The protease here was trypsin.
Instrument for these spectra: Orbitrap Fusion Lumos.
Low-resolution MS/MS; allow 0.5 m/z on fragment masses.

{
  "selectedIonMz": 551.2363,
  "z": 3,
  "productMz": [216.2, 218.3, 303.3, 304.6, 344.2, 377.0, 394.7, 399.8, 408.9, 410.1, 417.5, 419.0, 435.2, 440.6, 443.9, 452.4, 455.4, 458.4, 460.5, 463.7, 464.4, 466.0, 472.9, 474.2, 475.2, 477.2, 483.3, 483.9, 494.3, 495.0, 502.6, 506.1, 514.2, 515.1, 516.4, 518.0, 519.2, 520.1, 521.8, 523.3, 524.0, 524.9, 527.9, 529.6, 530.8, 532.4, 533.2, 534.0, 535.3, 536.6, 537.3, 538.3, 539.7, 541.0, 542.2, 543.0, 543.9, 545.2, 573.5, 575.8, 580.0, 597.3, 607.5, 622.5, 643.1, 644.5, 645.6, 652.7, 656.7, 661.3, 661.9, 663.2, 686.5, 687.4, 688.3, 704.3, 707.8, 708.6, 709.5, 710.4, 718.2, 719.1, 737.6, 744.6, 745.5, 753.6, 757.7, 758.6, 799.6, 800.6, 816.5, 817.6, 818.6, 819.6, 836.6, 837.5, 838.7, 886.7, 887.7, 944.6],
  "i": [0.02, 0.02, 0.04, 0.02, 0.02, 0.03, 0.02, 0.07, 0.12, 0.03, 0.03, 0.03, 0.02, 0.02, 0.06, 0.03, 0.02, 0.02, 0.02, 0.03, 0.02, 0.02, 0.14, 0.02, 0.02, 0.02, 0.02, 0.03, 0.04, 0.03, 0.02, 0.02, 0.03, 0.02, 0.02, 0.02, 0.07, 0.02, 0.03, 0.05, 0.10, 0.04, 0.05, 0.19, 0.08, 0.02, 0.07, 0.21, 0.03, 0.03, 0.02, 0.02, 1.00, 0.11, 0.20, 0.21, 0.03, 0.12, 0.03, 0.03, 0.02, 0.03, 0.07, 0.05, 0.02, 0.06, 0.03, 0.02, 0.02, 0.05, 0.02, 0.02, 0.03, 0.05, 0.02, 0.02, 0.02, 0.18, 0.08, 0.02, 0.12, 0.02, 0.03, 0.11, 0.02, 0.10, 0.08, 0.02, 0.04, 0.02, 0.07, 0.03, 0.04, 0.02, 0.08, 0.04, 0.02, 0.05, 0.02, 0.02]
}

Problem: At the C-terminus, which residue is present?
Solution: Lysine, symbol K.

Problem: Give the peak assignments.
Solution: 408.9 [b7²⁺]; 460.5 [y4]; 472.9 [b8²⁺]; 539.7 [y9-NH3²⁺]; 607.5 [y5]; 687.4 [b6]; 688.3 [b6 M+1]; 708.6 [y6]; 709.5 [y6 M+1]; 718.2 [b12²⁺]; 744.6 [b13-H2O²⁺]; 753.6 [b13²⁺]; 816.5 [b7]; 817.6 [b7 M+1]; 836.6 [y7]; 837.5 [y7 M+1]

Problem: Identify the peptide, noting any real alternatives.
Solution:
1) ADHSM(ox)EEQTM(ox)EIAK (almost certain, 99%)

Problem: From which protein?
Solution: 1,4-alpha-glucan branching enzyme (SELMODRAFT_437348, D8QQC2), residues 107 to 120; number of other genes with the same peptide: 1.

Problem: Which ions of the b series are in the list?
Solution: b6, b7, b8, b12 and b13.